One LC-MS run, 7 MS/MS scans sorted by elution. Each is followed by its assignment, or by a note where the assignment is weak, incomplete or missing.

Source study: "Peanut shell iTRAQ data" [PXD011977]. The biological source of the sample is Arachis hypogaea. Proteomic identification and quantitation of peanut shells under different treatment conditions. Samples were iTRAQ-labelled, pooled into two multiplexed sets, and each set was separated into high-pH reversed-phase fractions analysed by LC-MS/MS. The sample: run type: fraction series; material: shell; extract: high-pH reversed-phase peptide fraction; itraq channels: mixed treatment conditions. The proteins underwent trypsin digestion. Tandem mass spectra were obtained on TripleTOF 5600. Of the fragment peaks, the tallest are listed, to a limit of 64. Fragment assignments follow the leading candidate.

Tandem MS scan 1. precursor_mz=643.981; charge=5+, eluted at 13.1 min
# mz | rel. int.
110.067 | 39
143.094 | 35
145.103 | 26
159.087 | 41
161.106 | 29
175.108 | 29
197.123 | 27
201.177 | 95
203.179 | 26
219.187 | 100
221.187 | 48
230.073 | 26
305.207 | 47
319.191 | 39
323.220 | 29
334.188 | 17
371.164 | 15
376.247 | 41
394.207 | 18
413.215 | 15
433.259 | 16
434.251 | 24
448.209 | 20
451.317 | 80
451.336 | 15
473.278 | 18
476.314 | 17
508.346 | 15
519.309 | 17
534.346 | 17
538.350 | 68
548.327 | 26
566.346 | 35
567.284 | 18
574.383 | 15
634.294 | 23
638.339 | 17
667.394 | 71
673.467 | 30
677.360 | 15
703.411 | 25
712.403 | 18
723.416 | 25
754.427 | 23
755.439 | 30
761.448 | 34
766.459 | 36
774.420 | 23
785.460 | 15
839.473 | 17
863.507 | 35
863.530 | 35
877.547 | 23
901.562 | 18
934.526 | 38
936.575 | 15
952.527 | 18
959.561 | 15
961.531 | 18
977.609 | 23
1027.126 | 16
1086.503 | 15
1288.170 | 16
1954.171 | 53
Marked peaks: y1 (451.317); y2 (566.346); y3 (667.394); y4 (766.459); y5 (863.507); b4^3 (476.314); b7^2 (877.547); b9 (1954.171); b9^2 (977.609); b10^2 (1027.126); b11^3 (723.416); b13^3 (761.448); y2-18 (548.327)
ID: (+304.21)-QK(+304.21)K(+304.21)EEVVAEVN(+0.98)GGAPVTDK(+304.21) [70%]; else (+304.21)-QK(+304.21)K(+304.21)EEVVAEVNGGAPVTDK(+304.21) with an M+1 precursor [15%]
The 1 Da shift has two readings: isotope or deamidation.

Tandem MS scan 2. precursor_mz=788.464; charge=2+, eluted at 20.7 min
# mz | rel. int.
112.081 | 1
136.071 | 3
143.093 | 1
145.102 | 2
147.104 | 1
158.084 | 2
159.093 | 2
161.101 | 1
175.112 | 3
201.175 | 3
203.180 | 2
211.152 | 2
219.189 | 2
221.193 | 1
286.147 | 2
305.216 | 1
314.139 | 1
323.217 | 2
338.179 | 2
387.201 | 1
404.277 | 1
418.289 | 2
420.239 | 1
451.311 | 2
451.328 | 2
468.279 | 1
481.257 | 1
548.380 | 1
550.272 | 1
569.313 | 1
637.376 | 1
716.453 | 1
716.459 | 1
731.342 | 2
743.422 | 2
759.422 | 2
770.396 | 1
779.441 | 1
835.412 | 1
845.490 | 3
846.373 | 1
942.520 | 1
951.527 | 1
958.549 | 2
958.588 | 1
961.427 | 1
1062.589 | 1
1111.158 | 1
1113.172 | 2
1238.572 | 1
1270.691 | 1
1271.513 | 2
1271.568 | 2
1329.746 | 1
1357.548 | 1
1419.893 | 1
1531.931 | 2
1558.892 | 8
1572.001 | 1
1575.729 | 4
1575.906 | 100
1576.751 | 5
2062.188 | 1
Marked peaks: b5 (569.313); b8 (958.549); b11^2 (637.376); y3-17 (286.147); y4-17 (387.201); b4-17 (481.257); precursor-18^2 (779.441); precursor (1575.906)
ID: RVNQAIYLLTTGAR [50%]; else none of these [50%]

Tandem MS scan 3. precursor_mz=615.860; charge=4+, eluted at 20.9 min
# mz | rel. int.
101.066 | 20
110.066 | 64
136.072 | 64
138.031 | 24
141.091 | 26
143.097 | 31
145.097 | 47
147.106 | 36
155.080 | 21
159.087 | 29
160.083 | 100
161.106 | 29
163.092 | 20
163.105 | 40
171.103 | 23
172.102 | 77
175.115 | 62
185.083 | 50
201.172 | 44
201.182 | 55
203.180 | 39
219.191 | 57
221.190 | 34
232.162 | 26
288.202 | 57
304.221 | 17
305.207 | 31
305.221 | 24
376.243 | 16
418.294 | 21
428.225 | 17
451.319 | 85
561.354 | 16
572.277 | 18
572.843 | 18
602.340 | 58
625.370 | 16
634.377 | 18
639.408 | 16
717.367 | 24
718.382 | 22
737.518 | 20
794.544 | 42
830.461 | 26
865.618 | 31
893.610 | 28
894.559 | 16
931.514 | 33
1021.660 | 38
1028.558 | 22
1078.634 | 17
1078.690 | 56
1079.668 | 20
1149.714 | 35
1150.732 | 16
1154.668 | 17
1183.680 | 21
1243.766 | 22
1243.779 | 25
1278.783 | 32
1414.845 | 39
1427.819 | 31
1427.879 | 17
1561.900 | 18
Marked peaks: y4 (602.340); y5 (717.367); y6 (830.461); y7 (931.514); y8 (1028.558); b1 (737.518); b2 (794.544); b3 (893.610); b4 (1021.660); b5 (1078.690); b6 (1149.714); b7^2 (639.408); b9-17 (1414.845); a3 (865.618)
ID: (+304.21)-K(+304.21)GVQGAQPGPTLDWIQR with an M+1 precursor [90%]; else (+304.21)-K(+304.21)GVQGAQ(+0.98)PGPTLDWIQR [5%]
The 1 Da shift has two readings: isotope or deamidation.
Modified residues: an iTRAQ 8-plex tag on the N-terminus and an iTRAQ 8-plex tag on K1; Bond coverage: 12 of 16; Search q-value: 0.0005

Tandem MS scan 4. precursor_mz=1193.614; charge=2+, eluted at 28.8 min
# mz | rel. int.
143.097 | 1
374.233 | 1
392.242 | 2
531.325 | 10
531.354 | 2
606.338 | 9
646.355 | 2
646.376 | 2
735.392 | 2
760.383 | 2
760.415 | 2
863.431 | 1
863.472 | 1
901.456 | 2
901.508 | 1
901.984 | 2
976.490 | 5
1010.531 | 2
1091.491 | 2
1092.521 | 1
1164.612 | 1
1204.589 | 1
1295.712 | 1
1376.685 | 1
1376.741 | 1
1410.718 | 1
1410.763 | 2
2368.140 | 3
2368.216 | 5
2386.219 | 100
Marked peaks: y5 (531.325); y6 (646.355); y7 (760.383); y10 (1091.491); y11 (1204.589); y13 (1376.685); b1 (392.242); b3 (606.338); b4 (735.392); b5 (863.431); b10 (1410.718)
ID: (+304.21)-SVDEQFTALDTN(+0.98)NDGVLSR [80%]; else (+304.21)-SVDEQFTALDTNN(+0.98)DGVLSR [15%]
The fragments leave the site open.

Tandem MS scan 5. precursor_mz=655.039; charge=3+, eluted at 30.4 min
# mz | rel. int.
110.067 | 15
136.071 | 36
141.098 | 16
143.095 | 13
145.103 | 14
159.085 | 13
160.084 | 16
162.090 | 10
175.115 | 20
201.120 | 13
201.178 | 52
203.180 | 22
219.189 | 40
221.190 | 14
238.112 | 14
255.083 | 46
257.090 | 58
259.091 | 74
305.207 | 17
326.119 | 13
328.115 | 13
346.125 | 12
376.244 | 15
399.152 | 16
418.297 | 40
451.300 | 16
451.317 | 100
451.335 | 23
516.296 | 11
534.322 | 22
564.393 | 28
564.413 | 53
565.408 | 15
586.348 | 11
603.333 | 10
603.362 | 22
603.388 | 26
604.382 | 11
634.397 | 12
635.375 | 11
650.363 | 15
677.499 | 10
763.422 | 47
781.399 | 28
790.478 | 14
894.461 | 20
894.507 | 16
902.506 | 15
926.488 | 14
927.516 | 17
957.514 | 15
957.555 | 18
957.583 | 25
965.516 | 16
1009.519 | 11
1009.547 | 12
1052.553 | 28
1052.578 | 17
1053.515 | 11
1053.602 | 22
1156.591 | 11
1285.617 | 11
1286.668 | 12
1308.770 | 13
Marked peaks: y1 (451.317); y2 (564.393); y3 (677.499); b1 (418.297); b4 (763.422); b5 (926.488); b7 (1156.591); b8 (1285.617); b6-18 (1009.519)
ID: (+304.21)-LTDEYTEELLK(+304.21) with an M+1 precursor [98%]
Modified residues: an iTRAQ 8-plex tag on the N-terminus and an iTRAQ 8-plex tag on K11; Bond coverage: 7 of 10; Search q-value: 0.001

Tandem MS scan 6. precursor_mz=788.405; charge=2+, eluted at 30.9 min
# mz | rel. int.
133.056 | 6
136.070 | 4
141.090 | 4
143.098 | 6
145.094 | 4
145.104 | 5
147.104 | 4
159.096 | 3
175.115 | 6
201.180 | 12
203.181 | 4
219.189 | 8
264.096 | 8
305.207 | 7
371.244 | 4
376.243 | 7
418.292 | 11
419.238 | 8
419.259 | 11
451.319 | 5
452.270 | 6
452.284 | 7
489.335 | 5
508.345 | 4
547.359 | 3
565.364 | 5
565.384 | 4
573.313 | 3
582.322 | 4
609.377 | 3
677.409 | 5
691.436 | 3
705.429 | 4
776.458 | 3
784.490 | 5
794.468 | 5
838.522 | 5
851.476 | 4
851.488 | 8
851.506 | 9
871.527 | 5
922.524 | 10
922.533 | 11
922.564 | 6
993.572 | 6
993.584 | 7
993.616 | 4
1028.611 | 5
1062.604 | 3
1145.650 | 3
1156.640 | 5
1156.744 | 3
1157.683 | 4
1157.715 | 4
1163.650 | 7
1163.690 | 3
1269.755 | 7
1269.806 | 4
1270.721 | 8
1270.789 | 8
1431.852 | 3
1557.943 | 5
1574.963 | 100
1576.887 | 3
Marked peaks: y2 (264.096); b1 (452.284); b2 (565.364); b5 (794.468); b6 (851.488); b7 (922.533); b8 (993.572); b2-18 (547.359); b4-18 (705.429); b5-18 (776.458); b9-18 (1062.604); b10-18 (1163.650)
ID: (+304.21)-FIGTAGAASTMMN [99%]
Modified residues: an iTRAQ 8-plex tag on the N-terminus; Bond coverage: 7 of 12; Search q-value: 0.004

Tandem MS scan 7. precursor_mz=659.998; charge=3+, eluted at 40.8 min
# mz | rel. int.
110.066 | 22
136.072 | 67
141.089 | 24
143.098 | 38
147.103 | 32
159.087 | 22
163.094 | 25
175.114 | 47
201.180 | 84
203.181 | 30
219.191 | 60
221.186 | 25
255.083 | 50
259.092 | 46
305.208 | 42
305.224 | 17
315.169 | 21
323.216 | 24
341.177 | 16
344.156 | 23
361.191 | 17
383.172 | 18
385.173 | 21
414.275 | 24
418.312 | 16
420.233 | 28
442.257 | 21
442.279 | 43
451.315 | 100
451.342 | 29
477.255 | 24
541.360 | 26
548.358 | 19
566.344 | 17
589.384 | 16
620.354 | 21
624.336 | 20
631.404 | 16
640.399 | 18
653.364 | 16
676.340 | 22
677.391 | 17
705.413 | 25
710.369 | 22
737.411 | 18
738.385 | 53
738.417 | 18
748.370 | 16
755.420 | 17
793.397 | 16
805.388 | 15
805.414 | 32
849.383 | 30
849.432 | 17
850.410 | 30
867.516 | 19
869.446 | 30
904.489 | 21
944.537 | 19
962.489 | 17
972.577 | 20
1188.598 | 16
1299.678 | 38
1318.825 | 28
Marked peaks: nothing assigned
ID: not identified